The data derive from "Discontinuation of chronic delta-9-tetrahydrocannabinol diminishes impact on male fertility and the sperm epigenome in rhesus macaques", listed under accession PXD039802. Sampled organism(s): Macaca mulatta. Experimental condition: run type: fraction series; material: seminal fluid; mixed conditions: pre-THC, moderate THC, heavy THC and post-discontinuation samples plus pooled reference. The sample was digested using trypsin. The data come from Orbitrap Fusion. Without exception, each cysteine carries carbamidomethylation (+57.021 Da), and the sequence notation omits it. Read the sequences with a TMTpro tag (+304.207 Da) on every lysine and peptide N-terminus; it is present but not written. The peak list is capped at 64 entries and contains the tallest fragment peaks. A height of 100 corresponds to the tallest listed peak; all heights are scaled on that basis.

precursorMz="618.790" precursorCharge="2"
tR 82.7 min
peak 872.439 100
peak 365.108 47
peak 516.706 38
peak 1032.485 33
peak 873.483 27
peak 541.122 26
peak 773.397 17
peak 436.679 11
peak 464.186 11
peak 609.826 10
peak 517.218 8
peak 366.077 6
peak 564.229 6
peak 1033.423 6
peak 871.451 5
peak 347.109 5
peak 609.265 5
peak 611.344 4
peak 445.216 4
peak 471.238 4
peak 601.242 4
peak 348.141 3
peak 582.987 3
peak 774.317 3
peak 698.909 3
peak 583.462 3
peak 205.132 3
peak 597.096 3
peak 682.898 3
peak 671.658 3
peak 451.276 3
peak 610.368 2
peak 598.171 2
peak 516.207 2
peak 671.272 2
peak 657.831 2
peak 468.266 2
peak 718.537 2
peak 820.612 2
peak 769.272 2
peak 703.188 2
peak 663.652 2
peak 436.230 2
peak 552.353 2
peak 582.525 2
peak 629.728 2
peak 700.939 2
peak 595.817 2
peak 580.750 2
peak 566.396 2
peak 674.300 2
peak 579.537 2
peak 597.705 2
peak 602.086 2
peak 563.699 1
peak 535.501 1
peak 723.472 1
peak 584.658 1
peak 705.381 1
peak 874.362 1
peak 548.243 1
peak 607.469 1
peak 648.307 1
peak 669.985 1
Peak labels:
mz,ion
347.109,y2-H2O
365.108,y2
464.186,y3
468.266,b1
517.218,y4-H2O
769.272,y6
773.397,b4
872.439,b5
1032.485,b6
Putative peptide: YM[Oxidation]SAVCW
Assignment confidence: 95%
Alternative assignments: none in contention
Modified residues: oxidation on M2; Molecular formula: C49[13C]7H82N10[15N]2O15S2; Calculated monoisotopic mass: 1235.5640 Da; Explained intensity: 49%; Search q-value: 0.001; Precursor neutral mass: 1235.565 Da